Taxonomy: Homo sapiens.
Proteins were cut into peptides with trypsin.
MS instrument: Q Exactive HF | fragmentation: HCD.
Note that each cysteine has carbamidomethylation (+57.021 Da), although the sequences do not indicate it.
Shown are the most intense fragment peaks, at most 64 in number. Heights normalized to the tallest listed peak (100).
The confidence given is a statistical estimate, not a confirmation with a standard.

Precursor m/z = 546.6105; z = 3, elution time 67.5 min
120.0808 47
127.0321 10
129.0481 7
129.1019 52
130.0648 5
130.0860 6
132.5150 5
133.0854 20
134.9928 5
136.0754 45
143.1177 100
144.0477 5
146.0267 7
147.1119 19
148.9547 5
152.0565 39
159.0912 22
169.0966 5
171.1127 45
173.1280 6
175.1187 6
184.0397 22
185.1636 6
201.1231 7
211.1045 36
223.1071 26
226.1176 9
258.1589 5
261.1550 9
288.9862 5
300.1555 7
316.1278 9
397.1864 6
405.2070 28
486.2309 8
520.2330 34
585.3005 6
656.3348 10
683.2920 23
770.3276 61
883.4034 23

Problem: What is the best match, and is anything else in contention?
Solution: GLEWVAVISYDGSNK (almost certain)

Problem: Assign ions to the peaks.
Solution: 147.11 (y1+); 261.16 (y2+); 405.21 (y4+); 520.23 (y5+); 683.29 (y6+); 770.33 (y7+); 883.40 (y8+); 171.11 (b2+); 300.16 (b3+); 486.23 (b4+); 585.30 (b5+); 656.33 (b6+); 129.10 (y1-H2O+); 130.09 (y1-NH3+); 143.12 (a2+); 173.13 (internal-IS-CO); 201.12 (internal-IS); 316.13 (internal-EW); 136.08 (imm Y); 159.09 (imm W)

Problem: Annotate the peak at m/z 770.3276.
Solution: That's y7+ at m/z 770.3276, in other words the last 7 residues (SYDGSNK), charge 1+.

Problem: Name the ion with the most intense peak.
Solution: The peak at m/z 143.1177 is assigned to a2+, which represents the first 2 residues (GL), charge 1+, minus CO.

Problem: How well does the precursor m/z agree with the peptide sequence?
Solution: Error 0.0 ppm vs. calculated m/z 546.6105.

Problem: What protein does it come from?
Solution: Immunoglobulin heavy variable 3-30-5 (IGHV3-30-5, P0DP03), residues 63 to 77 (other genes whose proteins hold it: 1).